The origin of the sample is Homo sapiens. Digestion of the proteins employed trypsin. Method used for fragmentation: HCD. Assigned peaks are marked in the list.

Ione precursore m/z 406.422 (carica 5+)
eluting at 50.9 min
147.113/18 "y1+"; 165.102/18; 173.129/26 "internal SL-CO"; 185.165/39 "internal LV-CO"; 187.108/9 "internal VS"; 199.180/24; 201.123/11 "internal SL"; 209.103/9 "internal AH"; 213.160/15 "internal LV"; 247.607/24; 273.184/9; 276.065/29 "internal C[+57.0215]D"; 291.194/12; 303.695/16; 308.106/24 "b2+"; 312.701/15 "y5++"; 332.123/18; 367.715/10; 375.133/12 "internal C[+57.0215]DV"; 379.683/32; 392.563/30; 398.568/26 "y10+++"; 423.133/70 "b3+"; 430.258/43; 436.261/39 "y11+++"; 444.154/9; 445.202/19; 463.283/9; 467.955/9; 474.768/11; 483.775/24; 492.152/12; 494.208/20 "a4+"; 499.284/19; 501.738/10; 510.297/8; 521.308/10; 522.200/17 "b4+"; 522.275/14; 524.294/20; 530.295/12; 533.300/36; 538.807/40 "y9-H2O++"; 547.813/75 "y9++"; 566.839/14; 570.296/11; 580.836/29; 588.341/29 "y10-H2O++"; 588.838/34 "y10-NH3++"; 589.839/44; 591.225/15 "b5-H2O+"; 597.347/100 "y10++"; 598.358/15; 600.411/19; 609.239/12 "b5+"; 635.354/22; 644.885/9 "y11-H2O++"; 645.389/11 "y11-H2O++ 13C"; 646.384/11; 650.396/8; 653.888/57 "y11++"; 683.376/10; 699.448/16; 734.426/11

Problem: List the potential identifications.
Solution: FC[+57.0215]DVSLLVQGRELRAHK
Certainty: 99%
Alternatives: none

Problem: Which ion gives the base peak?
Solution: The m/z 597.347 peak is y10++, meaning the last 10 residues (VQGRELRAHK), charge 2+.